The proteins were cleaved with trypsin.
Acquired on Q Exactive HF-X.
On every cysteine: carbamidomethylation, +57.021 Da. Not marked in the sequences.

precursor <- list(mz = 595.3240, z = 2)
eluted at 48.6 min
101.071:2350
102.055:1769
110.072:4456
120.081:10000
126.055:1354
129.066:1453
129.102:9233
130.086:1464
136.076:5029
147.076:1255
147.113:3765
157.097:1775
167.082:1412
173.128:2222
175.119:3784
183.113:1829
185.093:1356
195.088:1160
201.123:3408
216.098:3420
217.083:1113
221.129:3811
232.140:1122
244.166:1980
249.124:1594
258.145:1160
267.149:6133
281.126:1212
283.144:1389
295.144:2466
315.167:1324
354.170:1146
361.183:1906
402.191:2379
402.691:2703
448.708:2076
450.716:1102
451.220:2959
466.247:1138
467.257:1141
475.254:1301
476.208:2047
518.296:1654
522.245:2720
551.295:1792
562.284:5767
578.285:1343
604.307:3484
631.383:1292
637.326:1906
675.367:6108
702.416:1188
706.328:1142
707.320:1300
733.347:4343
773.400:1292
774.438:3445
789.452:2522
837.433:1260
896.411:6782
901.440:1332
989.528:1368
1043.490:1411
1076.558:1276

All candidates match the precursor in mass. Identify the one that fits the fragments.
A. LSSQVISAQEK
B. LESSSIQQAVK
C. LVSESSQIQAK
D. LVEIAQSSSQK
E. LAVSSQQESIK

A, i.e. LSSQVISAQEK. The matched b and y ions number 8 for A, 2 for B, 2 for C, 2 for D and 2 for E.

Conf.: 99%
Identified fragments: y1-18 at 129.102, y6 at 675.367, y5 at 562.284, y1 at 147.113, y7 at 774.438, b2 at 201.123, immonium Q at 101.071, a2 at 173.128, b2-18 at 183.113, immonium E at 102.055, y1-17 at 130.086, y9 at 989.528, int SQV at 315.167, y4 at 475.254, y10 at 1076.558, y2-18 at 258.145